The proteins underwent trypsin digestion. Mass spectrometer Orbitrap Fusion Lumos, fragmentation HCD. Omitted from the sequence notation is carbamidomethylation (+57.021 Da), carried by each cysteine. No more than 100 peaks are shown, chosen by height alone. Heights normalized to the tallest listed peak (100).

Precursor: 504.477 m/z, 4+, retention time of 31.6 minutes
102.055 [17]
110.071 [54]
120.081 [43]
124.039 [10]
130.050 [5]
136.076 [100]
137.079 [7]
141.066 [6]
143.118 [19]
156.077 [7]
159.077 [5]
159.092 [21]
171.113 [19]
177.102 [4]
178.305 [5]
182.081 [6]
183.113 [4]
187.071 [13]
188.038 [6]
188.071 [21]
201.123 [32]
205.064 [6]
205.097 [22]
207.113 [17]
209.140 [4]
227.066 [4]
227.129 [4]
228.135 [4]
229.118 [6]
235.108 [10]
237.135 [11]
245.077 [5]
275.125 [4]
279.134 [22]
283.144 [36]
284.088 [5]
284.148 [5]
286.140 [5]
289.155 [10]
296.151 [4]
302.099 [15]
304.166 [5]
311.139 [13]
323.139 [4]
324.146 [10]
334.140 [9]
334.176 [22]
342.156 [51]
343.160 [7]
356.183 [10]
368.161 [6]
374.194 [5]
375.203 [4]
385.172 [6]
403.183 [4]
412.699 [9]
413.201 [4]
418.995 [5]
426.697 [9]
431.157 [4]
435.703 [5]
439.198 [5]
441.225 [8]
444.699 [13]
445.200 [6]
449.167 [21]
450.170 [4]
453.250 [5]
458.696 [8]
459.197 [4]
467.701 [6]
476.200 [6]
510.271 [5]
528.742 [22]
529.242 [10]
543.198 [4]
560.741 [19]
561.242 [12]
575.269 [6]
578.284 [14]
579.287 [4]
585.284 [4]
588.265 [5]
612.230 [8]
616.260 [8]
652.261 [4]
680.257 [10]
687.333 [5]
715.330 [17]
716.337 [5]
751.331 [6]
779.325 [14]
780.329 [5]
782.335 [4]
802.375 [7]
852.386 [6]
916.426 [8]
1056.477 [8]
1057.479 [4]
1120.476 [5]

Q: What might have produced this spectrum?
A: VAYFGEDIGM(ox)NSHHVHW
Estimated probability: 0.99

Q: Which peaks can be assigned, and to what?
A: E immonium 102.06, H immonium 110.07, F immonium 120.08, Y immonium 136.08, Y immonium 13C 137.08, a2 143.12, int GE-CO 159.08, W immonium 159.09, b2 171.11, int GE 187.07, int DI-CO 201.12, int GM(ox) 205.06, y1 205.10, int AY-CO 207.11, int HV-CO 209.14, int ED-H2O 227.07, int DI 229.12, int AY 235.11, int HV 237.14, int ED 245.08, int HH 275.13, int YF-CO 283.14, int GED-H2O 284.09, int YF-CO 13C 284.15, int DIG 286.14, int GED 302.10, int YF 311.14, y2-H2O 324.15, int FGE 334.14, b3 334.18, y2 342.16, y2 13C 343.16, int YFG 368.16, int HHV 374.19, int AYFG 439.20, y3 441.23, int FGED 449.17, int FGED 13C 450.17, int NSHH 476.20, y9-CH4SO++ 528.74, y9-CH4SO++ 13C 529.24, y9++ 560.74, y9++ 13C 561.24, y4 578.28, y4 13C 579.29, b14-NH3++ 779.33, b7 782.34, y6 802.38, y7 916.43, y9-CH4SO 1056.48, y9-CH4SO 13C 1057.48, y9 1120.48

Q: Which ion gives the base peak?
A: What appears at m/z 136.076 is Y immonium, namely the immonium ion of tyrosine.

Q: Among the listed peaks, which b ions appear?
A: b2, b3 and b7.

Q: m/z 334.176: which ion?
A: For m/z 334.176, the assignment is b3: the first 3 residues (VAY), charge 1+.

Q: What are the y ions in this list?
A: y1, y2, y3, y4, y6, y7 and y9.